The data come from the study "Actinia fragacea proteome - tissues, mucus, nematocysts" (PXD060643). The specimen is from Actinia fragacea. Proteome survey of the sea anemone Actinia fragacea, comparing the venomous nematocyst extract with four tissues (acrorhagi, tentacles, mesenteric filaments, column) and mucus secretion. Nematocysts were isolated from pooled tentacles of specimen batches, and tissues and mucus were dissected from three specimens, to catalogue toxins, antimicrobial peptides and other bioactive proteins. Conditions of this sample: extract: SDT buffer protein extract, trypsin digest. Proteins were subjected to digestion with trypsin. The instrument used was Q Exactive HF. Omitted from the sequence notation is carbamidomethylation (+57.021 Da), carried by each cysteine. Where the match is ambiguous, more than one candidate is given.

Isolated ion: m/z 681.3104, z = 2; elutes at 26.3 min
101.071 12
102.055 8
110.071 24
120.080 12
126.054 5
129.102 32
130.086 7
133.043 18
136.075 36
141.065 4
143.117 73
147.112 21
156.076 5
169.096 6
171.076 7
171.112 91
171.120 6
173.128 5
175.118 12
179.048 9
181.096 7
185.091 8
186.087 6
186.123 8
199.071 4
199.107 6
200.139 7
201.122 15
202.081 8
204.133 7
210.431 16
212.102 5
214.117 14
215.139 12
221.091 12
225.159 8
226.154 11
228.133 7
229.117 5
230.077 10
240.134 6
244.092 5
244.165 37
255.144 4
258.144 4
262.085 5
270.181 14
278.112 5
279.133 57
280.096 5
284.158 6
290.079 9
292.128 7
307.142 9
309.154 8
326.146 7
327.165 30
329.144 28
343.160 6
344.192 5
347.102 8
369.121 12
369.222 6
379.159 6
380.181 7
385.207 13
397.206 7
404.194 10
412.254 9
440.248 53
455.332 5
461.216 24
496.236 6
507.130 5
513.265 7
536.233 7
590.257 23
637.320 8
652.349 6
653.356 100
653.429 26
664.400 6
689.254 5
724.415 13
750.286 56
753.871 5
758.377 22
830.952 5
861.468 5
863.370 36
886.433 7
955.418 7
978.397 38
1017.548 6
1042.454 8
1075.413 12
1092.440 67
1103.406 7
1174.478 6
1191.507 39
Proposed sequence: AVVNDLCEGCPK (near certain)
Modified residues: only the fixed ones
Chemical formula: C55H92N16O20S2
Error: -3.9 ppm
Share of listed intensity explained: 44%
Backbone bonds with an ion: 10 of 11
Measured neutral mass: 1360.606 Da
Peak assignments:
E immonium	102.055
y1-H2O	129.102
y1-NH3	130.086
C(cam) immonium	133.043
a2	143.117
y1	147.112
b2	171.112
y2-H2O	226.154
y2	244.165
b3	270.181
int. VND	329.144
int. NDL	343.160
int. CEG	347.102
y3	404.194
y4	461.216
int. CEGC	507.130
y5	590.257
y6	750.286
y7	863.370
y8	978.397
y9-NH3	1075.413
y9	1092.440
y10-NH3	1174.478
y10	1191.507